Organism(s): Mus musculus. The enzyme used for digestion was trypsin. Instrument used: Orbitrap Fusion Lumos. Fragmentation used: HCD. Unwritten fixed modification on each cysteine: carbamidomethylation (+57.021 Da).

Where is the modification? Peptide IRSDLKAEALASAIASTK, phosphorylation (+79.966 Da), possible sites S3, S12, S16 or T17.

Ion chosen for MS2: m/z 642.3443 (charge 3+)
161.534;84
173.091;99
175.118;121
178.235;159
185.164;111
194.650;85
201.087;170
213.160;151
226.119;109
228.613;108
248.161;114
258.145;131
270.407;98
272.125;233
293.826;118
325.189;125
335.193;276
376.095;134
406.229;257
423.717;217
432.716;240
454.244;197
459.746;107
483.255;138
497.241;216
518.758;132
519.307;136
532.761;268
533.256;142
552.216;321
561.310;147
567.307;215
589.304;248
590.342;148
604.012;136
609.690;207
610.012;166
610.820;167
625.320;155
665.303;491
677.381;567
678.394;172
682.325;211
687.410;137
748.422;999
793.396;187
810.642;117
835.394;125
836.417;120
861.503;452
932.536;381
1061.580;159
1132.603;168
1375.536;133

The modification sits at S3, so the peptide is IRS(+79.97)DLKAEALASAIASTK. Evidence: b5 at 665.303, y7 at 677.381 and y8 at 748.422. Fits S3. Does not fit S12. b5 at 665.303, y7 at 677.381 and y8 at 748.422 will fit S3 but will not fit S16. The evidence from b5 at 665.303, y7 at 677.381 and y8 at 748.422 fits S3 and not T17.

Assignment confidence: almost certain
Peaks accounted for: 248.161 y2, 335.193 y3, 406.229 y4, 519.307 y5, 590.342 y6, 677.381 y7, 748.422 y8, 861.503 y9, 932.536 y10, 1061.580 y11, 1132.603 y12, 687.410 y14^2, 552.216 b4, 665.303 b5, 793.396 b6, 432.716 b7^2, 497.241 b8^2, 532.761 b9^2, 589.304 b10^2, 678.394 y14-H2O^2, 454.244 b4-H3PO4, 423.717 b7-H2O^2, 609.690 prec-H3PO4^3, 173.091 int. AE-CO, 201.087 int. AE, 272.125 int. AEA